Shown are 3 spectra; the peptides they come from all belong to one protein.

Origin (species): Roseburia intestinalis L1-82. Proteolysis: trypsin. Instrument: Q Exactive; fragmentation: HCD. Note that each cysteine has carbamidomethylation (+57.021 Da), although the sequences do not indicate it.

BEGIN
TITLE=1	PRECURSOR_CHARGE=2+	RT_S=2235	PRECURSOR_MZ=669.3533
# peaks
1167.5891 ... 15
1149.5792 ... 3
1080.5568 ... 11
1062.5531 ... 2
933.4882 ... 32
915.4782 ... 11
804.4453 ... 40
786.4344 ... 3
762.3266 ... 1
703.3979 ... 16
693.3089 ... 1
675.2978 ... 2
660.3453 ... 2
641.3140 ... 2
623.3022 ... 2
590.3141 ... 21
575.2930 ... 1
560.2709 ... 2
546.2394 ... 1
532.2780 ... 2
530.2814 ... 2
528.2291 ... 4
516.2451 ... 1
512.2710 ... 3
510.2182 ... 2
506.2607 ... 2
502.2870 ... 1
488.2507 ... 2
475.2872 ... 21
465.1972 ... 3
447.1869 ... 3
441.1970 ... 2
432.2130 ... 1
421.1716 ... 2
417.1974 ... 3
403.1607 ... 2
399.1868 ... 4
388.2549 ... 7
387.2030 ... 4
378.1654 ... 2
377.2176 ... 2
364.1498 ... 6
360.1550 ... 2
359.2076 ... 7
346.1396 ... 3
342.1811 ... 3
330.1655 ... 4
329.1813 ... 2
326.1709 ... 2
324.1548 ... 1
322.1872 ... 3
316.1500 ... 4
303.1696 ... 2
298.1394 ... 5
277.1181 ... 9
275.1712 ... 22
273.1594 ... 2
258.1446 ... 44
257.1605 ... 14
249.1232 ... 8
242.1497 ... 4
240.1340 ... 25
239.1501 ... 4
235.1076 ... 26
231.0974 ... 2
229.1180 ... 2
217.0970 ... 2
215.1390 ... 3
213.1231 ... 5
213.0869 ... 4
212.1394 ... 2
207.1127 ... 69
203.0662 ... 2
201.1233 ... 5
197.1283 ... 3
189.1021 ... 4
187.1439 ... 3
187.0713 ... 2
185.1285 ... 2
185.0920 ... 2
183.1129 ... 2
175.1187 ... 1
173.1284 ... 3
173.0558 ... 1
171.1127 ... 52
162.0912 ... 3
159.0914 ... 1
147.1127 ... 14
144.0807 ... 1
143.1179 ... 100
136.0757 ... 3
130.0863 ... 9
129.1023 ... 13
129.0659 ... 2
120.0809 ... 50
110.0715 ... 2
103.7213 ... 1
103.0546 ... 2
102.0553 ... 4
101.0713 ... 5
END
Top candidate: GLSFETLDSIQK
Chance of being right: 99%
Ion assignments: 147.1127 [y1] | 275.1712 [y2] | 388.2549 [y3] | 475.2872 [y4] | 590.3141 [y5] | 703.3979 [y6] | 804.4453 [y7] | 933.4882 [y8] | 1080.5568 [y9] | 1167.5891 [y10] | 171.1127 [b2] | 258.1446 [b3] | 129.1023 [y1-H2O] | 130.0863 [y1-NH3] | 257.1605 [y2-H2O] | 786.4344 [y7-H2O] | 915.4782 [y8-H2O] | 1062.5531 [y9-H2O] | 1149.5792 [y10-H2O] | 575.2930 [y10-H2O^2] | 240.1340 [b3-H2O] | 387.2030 [b4-H2O] | 516.2451 [b5-H2O] | 143.1179 [a2] | 660.3453 [prec-H2O^2] | 173.1284 [internal-LS-CO] | 183.1129 [internal-LS-H2O] | 187.1439 [internal-TL-CO] | 197.1283 [internal-TL-H2O] | 201.1233 [internal-LS] | 203.0662 [internal-DS] | 207.1127 [internal-SF-CO] | 213.0869 [internal-ET-H2O] | 215.1390 [internal-TL] | 217.0970 [internal-SF-H2O] | 229.1180 [internal-LD] | 231.0974 [internal-ET] | 235.1076 [internal-SF] | 242.1497 [internal-IQ] | 249.1232 [internal-FE-CO] | 277.1181 [internal-FE] | 298.1394 [internal-LDS-H2O] | 316.1500 [internal-LDS] | 329.1813 [internal-SIQ] | 330.1655 [internal-TLD] | 346.1396 [internal-SFE-H2O] | 360.1550 [internal-FET-H2O] | 364.1498 [internal-SFE] | 378.1654 [internal-FET] | 417.1974 [internal-TLDS] | 465.1972 [internal-SFET] | 101.0713 [imm. Q] | 102.0553 [imm. E] | 120.0809 [imm. F]

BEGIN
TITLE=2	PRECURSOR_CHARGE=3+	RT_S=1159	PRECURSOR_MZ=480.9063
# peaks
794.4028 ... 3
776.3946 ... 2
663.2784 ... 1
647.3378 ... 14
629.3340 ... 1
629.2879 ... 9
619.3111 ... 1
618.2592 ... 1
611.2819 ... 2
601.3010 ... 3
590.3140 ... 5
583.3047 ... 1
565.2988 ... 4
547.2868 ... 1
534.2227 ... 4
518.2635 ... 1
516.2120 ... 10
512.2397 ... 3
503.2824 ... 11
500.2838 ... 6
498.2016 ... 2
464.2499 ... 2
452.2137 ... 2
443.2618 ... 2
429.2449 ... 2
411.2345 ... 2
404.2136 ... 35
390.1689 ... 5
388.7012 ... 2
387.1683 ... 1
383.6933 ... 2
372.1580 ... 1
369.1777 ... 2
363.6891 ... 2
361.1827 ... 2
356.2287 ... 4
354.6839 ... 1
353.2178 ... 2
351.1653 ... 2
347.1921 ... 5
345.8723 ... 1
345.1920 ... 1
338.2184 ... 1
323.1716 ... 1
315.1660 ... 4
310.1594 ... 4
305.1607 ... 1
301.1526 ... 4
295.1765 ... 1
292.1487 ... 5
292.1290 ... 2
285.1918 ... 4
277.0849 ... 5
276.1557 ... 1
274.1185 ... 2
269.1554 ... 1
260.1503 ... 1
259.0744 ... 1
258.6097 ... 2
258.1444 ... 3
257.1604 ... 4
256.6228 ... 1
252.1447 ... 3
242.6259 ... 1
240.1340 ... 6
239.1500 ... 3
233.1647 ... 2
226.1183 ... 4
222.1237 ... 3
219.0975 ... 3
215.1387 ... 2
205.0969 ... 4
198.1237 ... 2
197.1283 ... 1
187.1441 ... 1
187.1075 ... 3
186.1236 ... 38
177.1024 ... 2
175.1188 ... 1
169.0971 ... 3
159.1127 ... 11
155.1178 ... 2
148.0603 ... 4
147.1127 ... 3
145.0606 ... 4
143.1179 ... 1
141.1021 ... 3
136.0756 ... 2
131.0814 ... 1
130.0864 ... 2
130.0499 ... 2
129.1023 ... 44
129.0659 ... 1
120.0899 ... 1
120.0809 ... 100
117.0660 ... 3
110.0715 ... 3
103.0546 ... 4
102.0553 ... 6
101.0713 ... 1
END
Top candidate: EKM(+15.99)ELFGSVGKAE
Chance of being right: 99%
Ion assignments: 148.0603 [y1] | 219.0975 [y2] | 347.1921 [y3] | 404.2136 [y4] | 503.2824 [y5] | 252.1447 [y5^2] | 590.3140 [y6] | 647.3378 [y7] | 794.4028 [y8] | 258.1444 [b2] | 534.2227 [b4] | 130.0499 [y1-H2O] | 315.1660 [y7-H2O^2] | 776.3946 [y8-H2O] | 388.7012 [y8-H2O^2] | 240.1340 [b2-H2O] | 387.1683 [b3-H2O] | 516.2120 [b4-H2O] | 258.6097 [b4-H2O^2] | 583.3047 [b5-CH4SO] | 102.0553 [a1] | 117.0660 [internal-GS-CO] | 145.0606 [internal-GS] | 159.1127 [internal-SV-CO] | 169.0971 [internal-SV-H2O] | 177.1024 [internal-FG-CO] | 186.1236 [internal-GK] | 187.1075 [internal-SV] | 205.0969 [internal-FG] | 257.1604 [internal-GKA] | 259.0744 [internal-M(+15.99)E-H2O] | 274.1185 [internal-FGS-H2O] | 277.0849 [internal-M(+15.99)E] | 285.1918 [internal-VGK] | 292.1290 [internal-FGS] | 301.1526 [internal-GSVG] | 356.2287 [internal-VGKA] | 372.1580 [internal-M(+15.99)EL-H2O] | 390.1689 [internal-M(+15.99)EL] | 518.2635 [internal-KM(+15.99)EL] | 120.0809 [imm. F]

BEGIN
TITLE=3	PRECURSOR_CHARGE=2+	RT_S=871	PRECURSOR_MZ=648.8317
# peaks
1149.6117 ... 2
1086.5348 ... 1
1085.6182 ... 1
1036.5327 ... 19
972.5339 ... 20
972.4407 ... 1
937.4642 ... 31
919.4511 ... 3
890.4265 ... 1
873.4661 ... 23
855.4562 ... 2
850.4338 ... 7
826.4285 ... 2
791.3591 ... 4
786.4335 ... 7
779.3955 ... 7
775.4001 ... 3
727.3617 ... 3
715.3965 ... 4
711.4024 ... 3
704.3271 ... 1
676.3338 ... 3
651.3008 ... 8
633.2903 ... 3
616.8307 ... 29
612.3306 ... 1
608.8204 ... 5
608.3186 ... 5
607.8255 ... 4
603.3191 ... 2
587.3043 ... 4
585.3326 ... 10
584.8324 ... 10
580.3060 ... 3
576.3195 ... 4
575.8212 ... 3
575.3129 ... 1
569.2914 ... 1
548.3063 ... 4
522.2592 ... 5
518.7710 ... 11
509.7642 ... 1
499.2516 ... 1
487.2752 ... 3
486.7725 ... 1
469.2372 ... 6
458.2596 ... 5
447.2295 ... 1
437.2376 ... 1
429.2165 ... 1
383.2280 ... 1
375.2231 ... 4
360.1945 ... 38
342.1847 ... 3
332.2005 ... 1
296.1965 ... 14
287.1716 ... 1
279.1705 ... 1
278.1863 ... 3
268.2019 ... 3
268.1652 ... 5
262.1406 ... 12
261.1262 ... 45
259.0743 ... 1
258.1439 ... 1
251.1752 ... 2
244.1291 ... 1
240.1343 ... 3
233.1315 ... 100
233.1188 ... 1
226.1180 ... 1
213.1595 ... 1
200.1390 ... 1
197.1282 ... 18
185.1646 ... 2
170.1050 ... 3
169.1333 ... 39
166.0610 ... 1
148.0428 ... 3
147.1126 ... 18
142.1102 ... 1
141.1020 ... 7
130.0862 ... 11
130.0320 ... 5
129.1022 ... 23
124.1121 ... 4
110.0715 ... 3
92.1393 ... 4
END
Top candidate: M(+15.99)LVSAKEM(+15.99)LDK
Chance of being right: 99%
Ion assignments: 147.1126 [y1] | 262.1406 [y2] | 375.2231 [y3] | 522.2592 [y4] | 651.3008 [y5] | 779.3955 [y6] | 850.4338 [y7] | 937.4642 [y8] | 469.2372 [y8^2] | 1036.5327 [y9] | 518.7710 [y9^2] | 1149.6117 [y10] | 575.3129 [y10^2] | 261.1262 [b2] | 360.1945 [b3] | 447.2295 [b4] | 775.4001 [b7] | 129.1022 [y1-H2O] | 130.0862 [y1-NH3] | 244.1291 [y2-H2O] | 458.2596 [y4-CH4SO] | 587.3043 [y5-CH4SO] | 633.2903 [y5-H2O] | 715.3965 [y6-CH4SO] | 786.4335 [y7-CH4SO] | 873.4661 [y8-CH4SO] | 919.4511 [y8-H2O] | 437.2376 [y8-CH4SO^2] | 972.5339 [y9-CH4SO] | 486.7725 [y9-CH4SO^2] | 509.7642 [y9-H2O^2] | 1085.6182 [y10-CH4SO] | 197.1282 [b2-CH4SO] | 296.1965 [b3-CH4SO] | 342.1847 [b3-H2O] | 383.2280 [b4-CH4SO] | 429.2165 [b4-H2O] | 711.4024 [b7-CH4SO] | 233.1315 [a2] | 332.2005 [a3] | 616.8307 [prec-CH4SO^2] | 185.1646 [internal-LV-CO] | 200.1390 [internal-AK] | 213.1595 [internal-LV] | 240.1343 [internal-KE-H2O] | 258.1439 [internal-KE] | 287.1716 [internal-SAK]

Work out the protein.
Fructose-1,6-bisphosphate aldolase, class II (fba, C7G5D8).

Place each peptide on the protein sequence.
MLVSAKEMLDK (1-11), GLSFETLDSIQK (186-197), EKMELFGSVGKAE (276-288).

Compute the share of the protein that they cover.
36 of 288 residues covered (12%).